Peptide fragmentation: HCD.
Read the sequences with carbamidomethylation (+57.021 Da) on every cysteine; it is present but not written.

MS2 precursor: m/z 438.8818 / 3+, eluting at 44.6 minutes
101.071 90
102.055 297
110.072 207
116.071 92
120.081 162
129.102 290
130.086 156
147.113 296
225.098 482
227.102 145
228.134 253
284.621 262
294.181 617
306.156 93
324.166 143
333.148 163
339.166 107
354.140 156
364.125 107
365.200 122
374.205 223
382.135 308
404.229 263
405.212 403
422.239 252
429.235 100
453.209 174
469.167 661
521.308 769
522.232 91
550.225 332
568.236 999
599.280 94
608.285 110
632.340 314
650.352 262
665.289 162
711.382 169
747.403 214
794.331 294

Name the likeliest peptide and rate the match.
1. VSHEDPEVQFK - 0.99

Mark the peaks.
568.24 b5, 521.31 y4, 469.17 SHED internal, 294.18 y2, 225.10 SH internal, 405.21 y3-NH3, 550.23 b5-H2O, 632.34 y5-H2O, 382.14 HED internal, 102.06 imm E, 147.11 y1, 794.33 b7, 129.10 y1-H2O, 404.23 y3-H2O, 650.35 y5, 284.62 b5++, 228.13 VQ internal, 422.24 y3, 374.21 y6++, 747.40 y6, 110.07 imm H, 453.21 b4, 333.15 b6++, 120.08 imm F, 665.29 b6, 354.14 SHE internal, 130.09 y1-NH3, 227.10 PE internal, 324.17 b3, 365.20 y6-H2O++, 608.29 y10++, 364.13 HED-H2O internal, 599.28 y10-H2O++, 306.16 b3-H2O, 101.07 imm Q

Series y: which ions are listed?
y1, y2, y3, y4, y5, y6 and y10.